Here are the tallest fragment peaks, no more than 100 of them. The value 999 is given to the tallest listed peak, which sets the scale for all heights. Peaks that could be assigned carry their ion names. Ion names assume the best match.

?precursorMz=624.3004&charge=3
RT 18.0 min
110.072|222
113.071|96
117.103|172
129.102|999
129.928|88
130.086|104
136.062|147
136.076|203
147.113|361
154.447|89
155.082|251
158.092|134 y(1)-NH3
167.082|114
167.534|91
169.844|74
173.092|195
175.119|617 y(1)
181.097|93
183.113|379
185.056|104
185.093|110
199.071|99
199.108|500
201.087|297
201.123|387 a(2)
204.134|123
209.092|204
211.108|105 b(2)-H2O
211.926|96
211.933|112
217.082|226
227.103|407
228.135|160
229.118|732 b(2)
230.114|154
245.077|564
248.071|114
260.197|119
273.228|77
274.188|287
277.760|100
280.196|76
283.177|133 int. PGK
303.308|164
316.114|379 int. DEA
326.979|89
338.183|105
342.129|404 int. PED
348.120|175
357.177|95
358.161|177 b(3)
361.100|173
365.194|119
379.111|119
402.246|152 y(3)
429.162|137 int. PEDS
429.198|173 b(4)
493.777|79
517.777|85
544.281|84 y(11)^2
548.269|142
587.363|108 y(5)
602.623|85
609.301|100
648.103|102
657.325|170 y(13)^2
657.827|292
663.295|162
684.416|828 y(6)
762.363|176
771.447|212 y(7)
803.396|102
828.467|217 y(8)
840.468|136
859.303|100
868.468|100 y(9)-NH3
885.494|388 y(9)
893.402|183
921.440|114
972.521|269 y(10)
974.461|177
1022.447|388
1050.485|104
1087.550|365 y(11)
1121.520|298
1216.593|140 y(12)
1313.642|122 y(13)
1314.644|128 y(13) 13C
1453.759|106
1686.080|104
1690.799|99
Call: LDEAEPEDSGGSPGKVQR
Assignment confidence: very high
Mods: none | Elemental formula: C76H123N23O32 | Calculated mass: 1869.8704 Da | Share of listed intensity explained: 36% | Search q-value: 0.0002 | From protein: Cholesin (Chlsn, Q9CXL3) | Organism: Mus musculus | Stretches of unproven order: L1-D2, G14-K15, V16-Q17

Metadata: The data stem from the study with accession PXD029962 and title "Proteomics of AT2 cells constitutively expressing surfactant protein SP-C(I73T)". Source species: Mus musculus. Protein cleavage by trypsin. Fragment spectra were generated by HCD and measured on Q Exactive HF.